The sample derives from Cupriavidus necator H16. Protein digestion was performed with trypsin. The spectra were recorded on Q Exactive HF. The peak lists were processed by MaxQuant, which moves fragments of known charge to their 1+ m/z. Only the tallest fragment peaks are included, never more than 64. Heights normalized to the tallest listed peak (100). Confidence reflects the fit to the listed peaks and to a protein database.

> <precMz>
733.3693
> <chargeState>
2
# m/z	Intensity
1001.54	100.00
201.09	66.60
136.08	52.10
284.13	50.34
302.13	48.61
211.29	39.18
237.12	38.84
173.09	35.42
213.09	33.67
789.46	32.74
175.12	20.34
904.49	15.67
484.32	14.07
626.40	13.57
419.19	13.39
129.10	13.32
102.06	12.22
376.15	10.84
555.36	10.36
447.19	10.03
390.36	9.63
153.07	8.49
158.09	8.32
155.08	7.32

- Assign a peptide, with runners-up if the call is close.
  AETYPDYAAPIVR (0.99)

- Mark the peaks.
  102.06 E immonium, 136.08 Y immonium, 158.09 y(1)-NH3, 173.09 a(2), 175.12 y(1), 201.09 b(2), 213.09 PD internal, 284.13 b(3)-H2O, 302.13 b(3), 376.15 YPD internal, 447.19 b(4)-H2O, 484.32 y(4), 555.36 y(5), 626.40 y(6), 789.46 y(7), 904.49 y(8), 1001.54 y(9)

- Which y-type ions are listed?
  y1, y4, y5, y6, y7, y8 and y9.

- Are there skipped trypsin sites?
  The peptide contains none.

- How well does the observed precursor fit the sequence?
  The expected m/z is 733.3697, making the error -0.6 ppm.

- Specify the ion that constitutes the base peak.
  The peak at m/z 1001.54 comes from y(9), that is, the last 9 residues (PDYAAPIVR), charge 1+.